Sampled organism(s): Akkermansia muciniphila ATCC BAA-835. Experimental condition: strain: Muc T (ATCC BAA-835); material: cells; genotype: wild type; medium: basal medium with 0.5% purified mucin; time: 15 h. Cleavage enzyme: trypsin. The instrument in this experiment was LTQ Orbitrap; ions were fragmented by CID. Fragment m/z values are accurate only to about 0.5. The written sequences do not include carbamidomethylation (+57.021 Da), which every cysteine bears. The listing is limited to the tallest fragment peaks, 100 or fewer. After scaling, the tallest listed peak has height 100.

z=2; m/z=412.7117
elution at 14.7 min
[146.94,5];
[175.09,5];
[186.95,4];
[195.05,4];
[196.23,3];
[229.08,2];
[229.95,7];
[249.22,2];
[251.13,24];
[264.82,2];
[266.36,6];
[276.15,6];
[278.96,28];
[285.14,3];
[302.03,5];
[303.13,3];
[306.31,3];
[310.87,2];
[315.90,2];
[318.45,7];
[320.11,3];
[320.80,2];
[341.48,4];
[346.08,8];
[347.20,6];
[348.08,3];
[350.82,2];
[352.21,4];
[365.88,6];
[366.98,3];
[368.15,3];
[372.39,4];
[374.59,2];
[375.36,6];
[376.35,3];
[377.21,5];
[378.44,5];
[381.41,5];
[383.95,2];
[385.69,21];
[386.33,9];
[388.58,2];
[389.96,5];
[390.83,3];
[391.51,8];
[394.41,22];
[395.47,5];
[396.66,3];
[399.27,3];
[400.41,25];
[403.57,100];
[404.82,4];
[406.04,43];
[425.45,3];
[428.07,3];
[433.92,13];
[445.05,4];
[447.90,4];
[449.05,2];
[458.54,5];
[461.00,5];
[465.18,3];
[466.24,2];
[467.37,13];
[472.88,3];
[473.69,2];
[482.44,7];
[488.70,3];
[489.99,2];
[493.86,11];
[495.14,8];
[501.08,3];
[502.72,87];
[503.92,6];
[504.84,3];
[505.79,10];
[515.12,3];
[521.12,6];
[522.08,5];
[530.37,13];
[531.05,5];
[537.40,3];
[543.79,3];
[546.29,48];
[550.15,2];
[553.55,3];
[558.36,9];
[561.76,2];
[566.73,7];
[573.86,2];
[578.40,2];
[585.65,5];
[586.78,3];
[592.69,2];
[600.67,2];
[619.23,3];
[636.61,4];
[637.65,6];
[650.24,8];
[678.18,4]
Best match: DYSLAQK (more likely than not)
Neutral mass: 823.409 Da
Ion assignments:
| m/z | ion |
|---|---|
| 146.94 | y(1) |
| 346.08 | y(3) |
| 546.29 | y(5) |
| 278.96 | b(2) |
| 550.15 | b(5) |
| 678.18 | b(6) |
| 251.13 | a(2) |
| 403.57 | p-18^2 |